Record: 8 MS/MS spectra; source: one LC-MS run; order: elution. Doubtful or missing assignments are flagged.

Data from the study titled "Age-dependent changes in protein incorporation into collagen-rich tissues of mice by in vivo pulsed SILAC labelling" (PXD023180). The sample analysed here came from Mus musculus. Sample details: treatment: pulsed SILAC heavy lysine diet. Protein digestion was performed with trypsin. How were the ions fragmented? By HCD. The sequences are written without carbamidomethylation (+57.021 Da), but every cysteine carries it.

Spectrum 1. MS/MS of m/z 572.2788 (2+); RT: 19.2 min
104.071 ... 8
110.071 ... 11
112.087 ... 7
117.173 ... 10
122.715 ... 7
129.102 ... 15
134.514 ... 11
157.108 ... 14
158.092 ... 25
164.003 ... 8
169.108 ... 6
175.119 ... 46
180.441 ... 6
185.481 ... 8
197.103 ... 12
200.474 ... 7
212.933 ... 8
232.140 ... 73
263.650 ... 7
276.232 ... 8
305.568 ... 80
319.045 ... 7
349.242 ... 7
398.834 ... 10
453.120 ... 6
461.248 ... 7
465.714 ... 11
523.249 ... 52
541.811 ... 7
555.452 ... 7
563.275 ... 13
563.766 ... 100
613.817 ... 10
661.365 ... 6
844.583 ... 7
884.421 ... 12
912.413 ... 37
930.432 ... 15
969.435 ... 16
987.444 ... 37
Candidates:
1) RGPP(ox)GASGSEGR [very low]
Annotated peaks:
m/z 112.087: Imm-R-17
m/z 157.108: y1-18
m/z 158.092: y1-17
m/z 175.119: y1
m/z 197.103: b2-17
m/z 232.140: y2
m/z 465.714: y10^2+
m/z 563.275: parent-18^2+
m/z 563.766: parent-17^2+
m/z 884.421: a10
m/z 912.413: b10
m/z 930.432: y10
m/z 969.435: b11
m/z 987.444: y11

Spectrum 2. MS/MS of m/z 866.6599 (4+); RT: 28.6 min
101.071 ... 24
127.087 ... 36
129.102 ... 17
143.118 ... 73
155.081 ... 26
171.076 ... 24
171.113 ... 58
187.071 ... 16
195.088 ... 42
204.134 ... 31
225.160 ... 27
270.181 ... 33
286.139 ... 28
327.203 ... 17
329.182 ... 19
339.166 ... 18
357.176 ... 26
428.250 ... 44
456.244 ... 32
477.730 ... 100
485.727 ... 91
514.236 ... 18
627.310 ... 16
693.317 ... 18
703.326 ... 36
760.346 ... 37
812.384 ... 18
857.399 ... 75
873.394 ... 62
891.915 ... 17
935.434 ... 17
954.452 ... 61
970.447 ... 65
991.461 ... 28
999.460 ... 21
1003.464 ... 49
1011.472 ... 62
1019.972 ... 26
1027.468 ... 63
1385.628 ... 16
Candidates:
1) GLVGEP(ox)GP(ox)AGSKGESGNKGEPGSVGAQGPP(ox)GPSGEEGK [very low]
2) GLVGEP(ox)GPAGSKGESGNKGEP(ox)GSVGAQGPP(ox)GPSGEEGK [very low]
The fragments leave the site open.
Annotated peaks (top candidate):
m/z 101.071: Imm-Q
m/z 127.087: int PG-28
m/z 129.102: y1-18
m/z 143.118: a2
m/z 155.081: int PG
m/z 171.076: int P(ox)G
m/z 171.113: b2
m/z 187.071: int GE
m/z 204.134: y2
m/z 270.181: b3
m/z 286.139: int VGE
m/z 327.203: b4
m/z 428.250: a5
m/z 456.244: b5
m/z 485.727: y10^2+
m/z 514.236: y11^2+
m/z 703.326: y7
m/z 760.346: y8
m/z 812.384: y18^2+
m/z 873.394: y9
m/z 954.452: b11
m/z 970.447: y10
m/z 1003.464: y33^3+
m/z 1027.468: y11

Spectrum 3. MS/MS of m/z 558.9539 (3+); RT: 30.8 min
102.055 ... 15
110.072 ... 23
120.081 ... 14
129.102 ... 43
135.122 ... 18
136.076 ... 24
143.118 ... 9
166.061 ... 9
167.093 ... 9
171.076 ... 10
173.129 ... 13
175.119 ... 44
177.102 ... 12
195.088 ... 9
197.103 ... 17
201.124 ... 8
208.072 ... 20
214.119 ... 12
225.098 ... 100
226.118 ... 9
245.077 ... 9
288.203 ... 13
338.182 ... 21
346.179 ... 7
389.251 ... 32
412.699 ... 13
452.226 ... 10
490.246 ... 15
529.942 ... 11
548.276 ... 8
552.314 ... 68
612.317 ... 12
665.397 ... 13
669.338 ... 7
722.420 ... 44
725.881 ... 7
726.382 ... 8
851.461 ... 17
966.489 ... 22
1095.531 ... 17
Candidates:
1) SHLNKEDEGLYTIR [high]
PTMs: none; Chemical formula: C72H115N21O25
Annotated peaks:
m/z 102.055: Imm-E
m/z 110.072: Imm-H
m/z 136.076: Imm-Y
m/z 175.119: y1
m/z 197.103: a2
m/z 225.098: b2
m/z 245.077: int ED
m/z 288.203: y2
m/z 338.182: b3
m/z 346.179: b6-18^2+
m/z 389.251: y3
m/z 412.699: b7^2+
m/z 452.226: b4
m/z 529.942: y13^3+
m/z 552.314: y4
m/z 612.317: y10^2+
m/z 665.397: y5
m/z 669.338: y11^2+
m/z 722.420: y6
m/z 725.881: y12^2+
m/z 726.382: y12^2+ 13C
m/z 851.461: y7
m/z 966.489: y8
m/z 1095.531: y9

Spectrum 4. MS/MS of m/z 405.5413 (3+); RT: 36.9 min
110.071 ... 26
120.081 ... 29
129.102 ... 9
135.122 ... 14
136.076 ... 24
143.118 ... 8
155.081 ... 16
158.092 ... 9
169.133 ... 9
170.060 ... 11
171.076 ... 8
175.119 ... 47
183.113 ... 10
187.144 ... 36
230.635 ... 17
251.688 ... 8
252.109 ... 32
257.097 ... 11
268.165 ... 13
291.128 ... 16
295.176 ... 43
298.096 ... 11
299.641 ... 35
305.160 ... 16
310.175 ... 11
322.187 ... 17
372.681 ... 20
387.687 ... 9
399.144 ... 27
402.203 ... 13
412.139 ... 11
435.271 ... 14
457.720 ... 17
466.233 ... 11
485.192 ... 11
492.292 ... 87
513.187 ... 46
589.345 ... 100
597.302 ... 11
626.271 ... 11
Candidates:
1) TCHNLPGLFR [high]
PTMs: only the fixed ones; Chemical formula: C53H83N17O14S
Annotated peaks:
m/z 110.071: Imm-H
m/z 120.081: Imm-F
m/z 155.081: int PG
m/z 158.092: y1-17
m/z 175.119: y1
m/z 252.109: int HN
m/z 257.097: b4^2+
m/z 268.165: int LPG
m/z 295.176: y5^2+
m/z 298.096: int CH
m/z 305.160: y2-17
m/z 322.187: y2
m/z 399.144: b3
m/z 412.139: int CHN
m/z 435.271: y3
m/z 485.192: a4
m/z 492.292: y4
m/z 513.187: b4
m/z 589.345: y5
m/z 626.271: b5

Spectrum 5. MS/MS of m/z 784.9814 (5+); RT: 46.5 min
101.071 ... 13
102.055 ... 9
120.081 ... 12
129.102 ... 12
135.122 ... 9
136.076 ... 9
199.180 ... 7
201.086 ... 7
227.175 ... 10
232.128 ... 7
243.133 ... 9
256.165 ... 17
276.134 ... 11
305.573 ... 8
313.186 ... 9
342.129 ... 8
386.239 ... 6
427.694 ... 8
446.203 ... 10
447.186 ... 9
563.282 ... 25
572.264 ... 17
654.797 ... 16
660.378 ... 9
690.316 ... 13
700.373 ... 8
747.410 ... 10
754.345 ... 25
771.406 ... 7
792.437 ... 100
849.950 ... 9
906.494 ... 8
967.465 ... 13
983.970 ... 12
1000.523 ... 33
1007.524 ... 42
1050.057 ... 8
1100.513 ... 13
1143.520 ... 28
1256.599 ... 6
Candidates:
1) AMKDGVHDIPEDAQLETAEN(deam)SSVIIIPECTRAHSGK as its M+1 isotope [low]
2) AMKDGVHDIPEDAQLETAENSSVIIIPECTRAHSGK as its M+2 isotope [very low]
A deamidated peptide is hard to tell from a heavier isotope of the unmodified one.
Annotated peaks (top candidate):
m/z 101.071: Imm-Q
m/z 102.055: Imm-E
m/z 129.102: y1-18
m/z 427.694: b8^2+
m/z 446.203: b4
m/z 654.797: b12^2+
m/z 690.316: b13^2+
m/z 754.345: b14^2+
m/z 967.465: b9

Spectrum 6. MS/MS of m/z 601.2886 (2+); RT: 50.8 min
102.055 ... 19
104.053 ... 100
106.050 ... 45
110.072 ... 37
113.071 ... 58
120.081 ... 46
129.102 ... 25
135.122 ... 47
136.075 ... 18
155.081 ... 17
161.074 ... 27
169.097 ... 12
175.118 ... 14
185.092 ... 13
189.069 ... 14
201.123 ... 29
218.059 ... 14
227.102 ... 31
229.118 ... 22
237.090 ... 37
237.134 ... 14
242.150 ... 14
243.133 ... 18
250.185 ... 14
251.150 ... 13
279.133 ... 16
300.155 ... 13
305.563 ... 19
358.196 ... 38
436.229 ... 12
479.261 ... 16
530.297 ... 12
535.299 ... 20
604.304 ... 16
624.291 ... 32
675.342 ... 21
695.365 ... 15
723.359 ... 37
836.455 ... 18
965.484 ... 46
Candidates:
1) GMNALHVLEMS [high]
PTMs: none; Chemical formula: C50H84N14O16S2
Annotated peaks:
m/z 102.055: Imm-E
m/z 104.053: Imm-M
m/z 106.050: y1
m/z 110.072: Imm-H
m/z 161.074: a2
m/z 189.069: b2
m/z 237.090: y2
m/z 436.229: int NALH
m/z 479.261: int HVLE
m/z 624.291: b6
m/z 695.365: a7
m/z 723.359: b7
m/z 965.484: b9

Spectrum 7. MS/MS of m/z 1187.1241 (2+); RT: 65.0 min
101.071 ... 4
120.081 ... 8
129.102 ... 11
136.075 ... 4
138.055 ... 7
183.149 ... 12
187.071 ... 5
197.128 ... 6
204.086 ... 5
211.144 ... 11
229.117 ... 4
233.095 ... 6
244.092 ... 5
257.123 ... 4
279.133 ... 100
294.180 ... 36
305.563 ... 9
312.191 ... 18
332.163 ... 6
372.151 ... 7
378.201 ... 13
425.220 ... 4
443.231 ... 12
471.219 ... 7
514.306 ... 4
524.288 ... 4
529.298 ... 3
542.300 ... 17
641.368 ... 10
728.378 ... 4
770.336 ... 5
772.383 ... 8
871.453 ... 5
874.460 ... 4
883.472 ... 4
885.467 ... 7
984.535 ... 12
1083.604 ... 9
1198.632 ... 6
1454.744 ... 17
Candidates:
1) IKTADQDLVVDAGQPLTMVVPY [fairly high]
PTMs: none; Chemical formula: C106H173N25O34S
Annotated peaks:
m/z 101.071: Imm-Q
m/z 136.075: Imm-Y
m/z 183.149: int PL-28
m/z 187.071: int AD
m/z 197.128: int VP
m/z 211.144: int PL
m/z 229.117: int DL
m/z 233.095: int TM
m/z 244.092: int DQ
m/z 257.123: int AGQ
m/z 279.133: y2
m/z 294.180: int PLT-18
m/z 312.191: int PLT
m/z 332.163: int TMV
m/z 372.151: int DAGQ
m/z 378.201: y3
m/z 443.231: int PLTM
m/z 529.298: b5
m/z 542.300: int PLTMV
m/z 641.368: int PLTMVV
m/z 772.383: b7
m/z 874.460: b17-18^2+
m/z 883.472: b17^2+
m/z 885.467: b8
m/z 984.535: b9
m/z 1083.604: b10
m/z 1198.632: b11
m/z 1454.744: b14

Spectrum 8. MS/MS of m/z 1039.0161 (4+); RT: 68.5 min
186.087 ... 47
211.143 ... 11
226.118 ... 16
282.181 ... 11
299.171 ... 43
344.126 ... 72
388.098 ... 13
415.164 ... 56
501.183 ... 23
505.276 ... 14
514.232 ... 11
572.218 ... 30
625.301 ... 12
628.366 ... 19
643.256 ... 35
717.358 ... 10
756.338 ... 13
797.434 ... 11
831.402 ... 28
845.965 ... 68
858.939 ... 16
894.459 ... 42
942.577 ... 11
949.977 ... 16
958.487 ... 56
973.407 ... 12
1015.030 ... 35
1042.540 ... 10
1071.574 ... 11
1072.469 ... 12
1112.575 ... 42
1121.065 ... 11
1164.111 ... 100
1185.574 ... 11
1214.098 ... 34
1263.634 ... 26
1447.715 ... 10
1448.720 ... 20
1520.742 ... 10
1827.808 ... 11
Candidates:
1) NPPFFDIPLAPMDAVVGESADLECHVTGTQPIKVTWAK as its M+2 isotope [low]
Annotated peaks:
m/z 505.276: y4
m/z 831.402: b7
m/z 942.577: y8
m/z 1112.575: b10
m/z 1121.065: y20^2+
m/z 1214.098: y22^2+
m/z 1263.634: y23^2+